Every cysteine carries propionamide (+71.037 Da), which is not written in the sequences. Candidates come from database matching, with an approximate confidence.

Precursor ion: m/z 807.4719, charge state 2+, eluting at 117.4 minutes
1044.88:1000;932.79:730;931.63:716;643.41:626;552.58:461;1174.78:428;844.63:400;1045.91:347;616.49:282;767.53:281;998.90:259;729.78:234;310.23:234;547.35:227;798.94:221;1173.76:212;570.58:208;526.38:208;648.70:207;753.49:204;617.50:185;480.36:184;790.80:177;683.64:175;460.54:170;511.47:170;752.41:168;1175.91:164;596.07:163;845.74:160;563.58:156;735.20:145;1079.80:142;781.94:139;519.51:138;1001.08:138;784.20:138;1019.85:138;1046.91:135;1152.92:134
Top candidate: LTLLEISDLNELLK
Certainty: 0.99
Modified residues: none
Precursor error: +0.3 ppm
Intensity explained: 46%
Backbone bonds with an ion: 6 of 13
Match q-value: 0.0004
Species: Homo sapiens
Termini: one end was not made by the enzyme
Residues whose order the peaks leave open: L1-L4, N10-K14
Peak assignments: {"y9": 1044.88, "y8": 931.63, "b5-H2O": 552.58, "y7": 844.63, "y9 M+1": 1045.91, "y5": 616.49, "b9": 998.90, "y6": 729.78, "b3-H2O": 310.23, "prec-H2O++": 798.94, "y10": 1173.76, "b5": 570.58, "b6": 683.64, "y7 M+1": 845.74}

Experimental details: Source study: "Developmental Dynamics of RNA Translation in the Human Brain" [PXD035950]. In terms of species, the sample is from Homo sapiens. Conditions of this sample: material: neurons. Enzyme: trypsin. Peptides were fragmented with CID and the spectra were recorded on LTQ Orbitrap Velos. Expect fragment mass errors of up to 0.5 m/z.